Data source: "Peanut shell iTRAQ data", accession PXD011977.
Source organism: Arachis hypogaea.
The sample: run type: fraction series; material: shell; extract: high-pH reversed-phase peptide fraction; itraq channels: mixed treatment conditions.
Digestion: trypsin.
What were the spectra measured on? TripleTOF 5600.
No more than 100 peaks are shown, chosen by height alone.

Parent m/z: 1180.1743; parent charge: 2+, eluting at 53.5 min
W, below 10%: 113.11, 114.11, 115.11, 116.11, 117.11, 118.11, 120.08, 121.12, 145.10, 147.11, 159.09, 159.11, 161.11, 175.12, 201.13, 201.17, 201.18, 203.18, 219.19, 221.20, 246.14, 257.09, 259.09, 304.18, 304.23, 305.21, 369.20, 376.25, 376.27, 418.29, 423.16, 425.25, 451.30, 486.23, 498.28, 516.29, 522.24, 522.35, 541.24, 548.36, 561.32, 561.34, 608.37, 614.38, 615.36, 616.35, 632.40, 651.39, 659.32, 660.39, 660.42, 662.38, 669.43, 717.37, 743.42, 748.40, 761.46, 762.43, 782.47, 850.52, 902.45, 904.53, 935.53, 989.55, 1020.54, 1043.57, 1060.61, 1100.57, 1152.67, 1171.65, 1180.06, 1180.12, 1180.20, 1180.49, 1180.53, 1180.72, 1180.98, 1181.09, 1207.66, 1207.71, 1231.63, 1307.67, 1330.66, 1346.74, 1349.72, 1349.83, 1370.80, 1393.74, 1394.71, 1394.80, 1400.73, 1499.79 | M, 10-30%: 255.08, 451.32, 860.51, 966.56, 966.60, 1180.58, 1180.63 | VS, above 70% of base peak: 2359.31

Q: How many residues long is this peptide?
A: 16 residues in total.

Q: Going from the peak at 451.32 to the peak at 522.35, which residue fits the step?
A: The two peaks differ by 71.03; this matches alanine (A), residue mass 71.04.

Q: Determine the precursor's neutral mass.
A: Subtract 1.00728 from the m/z and multiply the result by 2: 2358.334 Da.

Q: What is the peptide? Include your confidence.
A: (itraq8)-AANVTVEAFWPSLFAK(itraq8)
How sure: 0.99

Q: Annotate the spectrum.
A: {"113.11": "tag reporter", "114.11": "tag reporter", "115.11": "tag reporter", "116.11": "tag reporter", "117.11": "tag reporter", "118.11": "tag reporter", "121.12": "tag reporter", "159.09": "W immonium", "376.25": "b1", "451.32": "y1", "522.35": "y2", "660.39": "b4", "669.43": "y3", "743.42": "b5-H2O", "761.46": "b5", "860.51": "b6", "966.60": "y6", "989.55": "b7", "1043.57": "b8-NH3", "1060.61": "b8", "1152.67": "y7", "1171.65": "precursor-NH3^2", "1207.66": "b9", "1370.80": "y9", "1393.74": "b10", "1499.79": "y10", "2359.31": "precursor"}

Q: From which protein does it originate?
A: 60S acidic ribosomal protein (Ahy_A10g048965, A0A445B6A4), residues 33 to 48.

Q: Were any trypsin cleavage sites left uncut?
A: No missed sites.

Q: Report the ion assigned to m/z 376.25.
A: The peak at m/z 376.25 belongs to b1, i.e. the first residue (A), charge 1+.